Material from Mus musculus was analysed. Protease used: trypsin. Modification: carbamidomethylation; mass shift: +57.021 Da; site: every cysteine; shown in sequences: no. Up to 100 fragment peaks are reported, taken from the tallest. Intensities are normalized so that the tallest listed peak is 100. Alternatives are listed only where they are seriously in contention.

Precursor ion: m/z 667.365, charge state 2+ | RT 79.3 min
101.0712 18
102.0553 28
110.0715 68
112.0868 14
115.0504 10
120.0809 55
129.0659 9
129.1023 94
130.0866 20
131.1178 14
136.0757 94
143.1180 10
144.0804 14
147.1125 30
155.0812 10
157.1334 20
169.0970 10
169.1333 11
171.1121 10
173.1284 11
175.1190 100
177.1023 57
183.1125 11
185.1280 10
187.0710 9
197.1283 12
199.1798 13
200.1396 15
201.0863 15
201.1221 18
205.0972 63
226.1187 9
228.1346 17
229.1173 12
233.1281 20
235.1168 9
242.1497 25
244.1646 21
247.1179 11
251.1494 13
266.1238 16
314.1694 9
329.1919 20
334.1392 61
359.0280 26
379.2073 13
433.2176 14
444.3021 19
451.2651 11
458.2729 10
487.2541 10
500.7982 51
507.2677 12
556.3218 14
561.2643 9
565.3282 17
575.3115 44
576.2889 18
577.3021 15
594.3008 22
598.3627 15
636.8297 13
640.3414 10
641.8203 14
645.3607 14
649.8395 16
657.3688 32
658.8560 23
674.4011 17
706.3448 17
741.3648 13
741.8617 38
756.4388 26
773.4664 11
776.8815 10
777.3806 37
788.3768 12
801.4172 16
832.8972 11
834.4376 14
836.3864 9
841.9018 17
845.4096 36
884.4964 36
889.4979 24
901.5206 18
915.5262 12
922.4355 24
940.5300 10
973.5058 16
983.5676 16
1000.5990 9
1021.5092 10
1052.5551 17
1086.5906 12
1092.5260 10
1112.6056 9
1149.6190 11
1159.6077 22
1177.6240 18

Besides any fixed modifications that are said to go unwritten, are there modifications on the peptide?
Nope.

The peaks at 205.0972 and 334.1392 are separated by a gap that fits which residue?
Observed difference: 129.0420. Matching residue: glutamate (E). Residue mass: 129.0426.

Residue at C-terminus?
R = arginine.

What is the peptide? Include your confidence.
1) GFEVQVTELRR [0.99]

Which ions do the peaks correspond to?
Q immonium (101.0712); E immonium (102.0553); R-NH3 immonium (112.0868); F immonium (120.0809); y1 (175.1190); a2 (177.1023); b2 (205.0972); y5-NH3^2 (329.1919); b3 (334.1392); y3 (444.3021); y7^2 (451.2651); y8^2 (500.7982); y4-NH3 (556.3218); b5 (561.2643); y9^2 (565.3282); y5-NH3 (657.3688); precursor-NH3^2 (658.8560); y5 (674.4011); y6-NH3 (756.4388); y6 (773.4664); y7-NH3 (884.4964); y7 (901.5206); y8-NH3 (983.5676); y8 (1000.5990); y9-NH3 (1112.6056); b10 (1159.6077)

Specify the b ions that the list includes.
b2, b3, b5 and b10.

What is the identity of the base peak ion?
At m/z 175.1190 the ion is y1, which denotes the last residue (R), charge 1+.

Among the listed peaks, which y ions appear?
y1, y3, y5, y6, y7, y8 and y9.